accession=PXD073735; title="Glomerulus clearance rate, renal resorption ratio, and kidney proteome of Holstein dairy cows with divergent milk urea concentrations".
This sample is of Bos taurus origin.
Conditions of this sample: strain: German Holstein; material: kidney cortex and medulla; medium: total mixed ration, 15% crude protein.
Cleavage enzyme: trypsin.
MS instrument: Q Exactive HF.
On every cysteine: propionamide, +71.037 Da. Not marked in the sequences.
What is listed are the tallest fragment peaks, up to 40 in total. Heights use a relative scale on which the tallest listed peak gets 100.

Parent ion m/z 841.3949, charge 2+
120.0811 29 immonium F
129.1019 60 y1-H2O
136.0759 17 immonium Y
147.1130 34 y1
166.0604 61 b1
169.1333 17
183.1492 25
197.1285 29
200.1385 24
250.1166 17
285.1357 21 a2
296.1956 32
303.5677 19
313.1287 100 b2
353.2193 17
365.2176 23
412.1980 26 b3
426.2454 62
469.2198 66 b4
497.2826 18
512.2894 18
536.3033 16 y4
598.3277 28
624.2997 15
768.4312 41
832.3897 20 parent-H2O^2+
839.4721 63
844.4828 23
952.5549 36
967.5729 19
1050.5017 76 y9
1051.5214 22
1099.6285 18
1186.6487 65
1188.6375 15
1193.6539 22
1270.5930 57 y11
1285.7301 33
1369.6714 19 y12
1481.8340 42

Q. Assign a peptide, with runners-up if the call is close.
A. (fo)-HFVGYPTNSDFELK, probable, 90%